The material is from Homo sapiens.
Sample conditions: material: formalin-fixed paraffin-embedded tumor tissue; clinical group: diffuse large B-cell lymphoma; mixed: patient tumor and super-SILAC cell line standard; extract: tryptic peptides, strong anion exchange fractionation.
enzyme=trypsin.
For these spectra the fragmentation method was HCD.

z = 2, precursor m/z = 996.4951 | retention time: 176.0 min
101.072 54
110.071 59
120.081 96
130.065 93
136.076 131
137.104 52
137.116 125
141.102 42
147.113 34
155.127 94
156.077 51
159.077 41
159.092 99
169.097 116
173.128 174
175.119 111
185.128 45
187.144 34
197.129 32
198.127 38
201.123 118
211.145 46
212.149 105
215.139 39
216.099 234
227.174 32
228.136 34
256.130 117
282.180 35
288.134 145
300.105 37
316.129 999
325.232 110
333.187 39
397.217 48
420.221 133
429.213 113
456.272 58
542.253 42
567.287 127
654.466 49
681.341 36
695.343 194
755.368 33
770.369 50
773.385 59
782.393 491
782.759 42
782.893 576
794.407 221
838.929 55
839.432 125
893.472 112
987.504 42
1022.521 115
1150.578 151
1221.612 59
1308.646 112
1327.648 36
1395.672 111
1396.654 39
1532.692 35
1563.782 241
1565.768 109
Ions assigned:
  101.072 Q immonium
  120.081 F immonium
  141.102 int(PA-CO)
  159.077 int(AS)
  159.092 W immonium
  169.097 int(PA)
  175.119 y1
  211.145 int(IP)
  256.130 int(PAS)
  282.180 int(IPA)
  288.134 a2
  316.129 b2
  333.187 y3
  420.221 y4
  429.213 b3
  542.253 int(PASSAQ)
  567.287 y5
  695.343 y6
  773.385 y15-H2O++
  782.393 y15++
  782.893 y15++ isotope
  794.407 y7
  838.929 y16++
  893.472 y8
  987.504 parent-H2O++
  1022.521 y9
  1150.578 y10
  1221.612 y11
  1308.646 y12
  1395.672 y13
  1563.782 y15
Assignment: WEIPASSAQEVVQFSASR
Posterior probability: 0.99
Mods: none
Chemical formula: C88H134N24O29
Bonds covered: 14 of 17
Stretches of unproven order: W1-E2, P4-A5, A16-S17